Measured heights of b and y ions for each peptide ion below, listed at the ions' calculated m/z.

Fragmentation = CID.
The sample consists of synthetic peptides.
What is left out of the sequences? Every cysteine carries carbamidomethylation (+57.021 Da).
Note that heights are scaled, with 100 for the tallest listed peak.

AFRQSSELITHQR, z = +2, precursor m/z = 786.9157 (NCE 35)
(303.178 17) = y2+
(339.172 4) = b6++
(375.214 43) = b3+
(384.230 4) = y6++
(440.236 39) = y3+
(460.235 9) = b8++
(492.267 9) = y8++
(503.272 9) = b4+
(516.777 9) = b9++
(541.284 61) = y4+
(567.301 9) = b10++
(590.305 13) = b5+
(599.812 13) = y10++
(635.831 13) = b11++
(654.368 39) = y5+
(677.337 30) = b6+
(699.860 43) = b12++
(751.397 70) = y12++
(767.452 100) = y6+
(806.379 74) = b7+
(896.495 26) = y7+
(919.463 30) = b8+
(983.527 35) = y8+
(1032.547 65) = b9+
(1070.559 57) = y9+
(1133.595 39) = b10+
(1198.617 65) = y10+
(1270.654 30) = b11+
(1398.712 61) = b12+

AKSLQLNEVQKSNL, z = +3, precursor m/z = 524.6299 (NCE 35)
(200.139 4) = b2+
(200.631 2) = b4++
(246.145 2) = y2+
(295.169 3) = y5++
(333.177 2) = y3+
(344.703 8) = y6++
(378.224 5) = b7++
(400.255 5) = b4+
(409.224 4) = y7++
(442.745 16) = b8++
(461.272 13) = y4+
(466.246 46) = y8++
(492.280 25) = b9++
(528.314 2) = b5+
(556.309 6) = b10++
(586.817 6) = y10++
(589.330 60) = y5+
(620.356 6) = b11++
(641.398 8) = b6+
(643.359 3) = y11++
(663.872 7) = b12++
(686.875 5) = y12++
(688.399 18) = y6+
(720.894 100) = b13++
(750.923 2) = y13++
(755.441 3) = b7+
(817.441 8) = y7+
(884.484 7) = b8+
(931.484 5) = y8+
(983.552 2) = b9+

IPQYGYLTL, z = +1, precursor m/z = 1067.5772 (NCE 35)
(339.203 5) = b3+
(502.266 11) = b4+
(559.287 10) = b5+
(722.351 100) = b6+
(729.382 15) = y6+
(835.435 81) = b7+
(857.440 11) = y7+
(936.483 33) = b8+
(954.493 50) = y8+

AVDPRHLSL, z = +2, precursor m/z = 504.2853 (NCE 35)
(171.113 13) = b2+
(219.134 17) = y2+
(286.140 32) = b3+
(332.218 5) = y3+
(338.680 6) = b6++
(361.719 100) = y6++
(395.222 36) = b7++
(419.233 55) = y7++
(438.738 87) = b8++
(468.767 13) = y8++
(469.277 6) = y4+
(539.294 4) = b5+
(625.378 1) = y5+
(676.353 16) = b6+
(722.431 68) = y6+
(789.437 20) = b7+
(837.458 23) = y7+
(876.469 5) = b8+

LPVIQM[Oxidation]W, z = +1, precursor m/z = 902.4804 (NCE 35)
(310.213 19) = b3+
(352.133 33) = y2+
(423.297 21) = b4+
(480.191 23) = y3+
(551.355 68) = b5+
(593.275 38) = y4+
(692.344 9) = y5+
(698.391 100) = b6+
(789.396 24) = y6+

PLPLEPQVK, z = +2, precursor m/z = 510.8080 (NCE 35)
(211.144 16) = b2+
(405.740 100) = y7++
(462.282 3) = y8++
(471.293 4) = y4+
(550.324 2) = b5+
(600.335 3) = y5+
(713.419 2) = y6+
(810.472 63) = y7+

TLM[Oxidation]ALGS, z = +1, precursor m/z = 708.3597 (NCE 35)
(276.155 2) = y3+
(347.193 2) = y4+
(362.174 4) = b3+
(433.212 17) = b4+
(494.228 11) = y5+
(546.296 100) = b5+
(603.317 46) = b6+